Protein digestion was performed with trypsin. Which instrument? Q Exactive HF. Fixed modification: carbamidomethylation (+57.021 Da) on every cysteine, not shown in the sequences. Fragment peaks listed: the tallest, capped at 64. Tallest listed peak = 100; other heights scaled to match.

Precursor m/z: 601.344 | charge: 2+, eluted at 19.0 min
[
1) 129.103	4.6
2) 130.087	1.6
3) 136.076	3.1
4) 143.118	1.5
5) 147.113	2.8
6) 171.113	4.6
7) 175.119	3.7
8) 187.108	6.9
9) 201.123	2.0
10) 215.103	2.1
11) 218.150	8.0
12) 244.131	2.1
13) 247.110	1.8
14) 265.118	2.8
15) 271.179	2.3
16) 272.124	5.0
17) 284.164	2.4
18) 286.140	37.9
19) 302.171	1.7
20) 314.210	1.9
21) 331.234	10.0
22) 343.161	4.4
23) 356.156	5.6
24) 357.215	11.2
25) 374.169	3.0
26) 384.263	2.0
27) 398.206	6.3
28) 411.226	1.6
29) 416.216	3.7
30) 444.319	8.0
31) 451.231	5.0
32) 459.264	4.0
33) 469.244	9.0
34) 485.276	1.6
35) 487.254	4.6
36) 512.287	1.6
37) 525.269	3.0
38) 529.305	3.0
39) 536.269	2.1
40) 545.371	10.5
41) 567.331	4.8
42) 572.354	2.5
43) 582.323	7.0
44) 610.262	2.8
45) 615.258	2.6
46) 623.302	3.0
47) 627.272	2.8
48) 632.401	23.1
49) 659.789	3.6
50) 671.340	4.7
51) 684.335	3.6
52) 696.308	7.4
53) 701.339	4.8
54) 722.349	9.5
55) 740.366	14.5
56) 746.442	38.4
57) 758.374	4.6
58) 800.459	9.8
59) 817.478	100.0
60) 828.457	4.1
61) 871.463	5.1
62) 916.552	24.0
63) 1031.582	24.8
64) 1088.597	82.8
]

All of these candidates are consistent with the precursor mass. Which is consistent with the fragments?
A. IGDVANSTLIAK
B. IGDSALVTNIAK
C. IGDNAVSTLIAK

Answer A: IGDVANSTLIAK. For the b and y ions, the match counts are 15 for A, 9 for B and 13 for C.

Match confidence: firm, 99%
Annotated peaks: 147.113: y(1), 218.150: y(2), 331.234: y(3), 444.319: y(4), 545.371: y(5), 632.401: y(6), 746.442: y(7), 817.478: y(8), 916.552: y(9), 1031.582: y(10), 1088.597: y(11), 171.113: b(2), 286.140: b(3), 758.374: b(8), 871.463: b(9), 129.103: y(1)-H2O, 130.087: y(1)-NH3, 201.123: y(2)-NH3, 314.210: y(3)-NH3, 800.459: y(8)-NH3, 740.366: b(8)-H2O, 143.118: a(2), 187.108: int(DV-CO), 215.103: int(DV), 272.124: int(GDV), 302.171: int(STL), 343.161: int(GDVA), 374.169: int(ANST), 416.216: int(NSTL)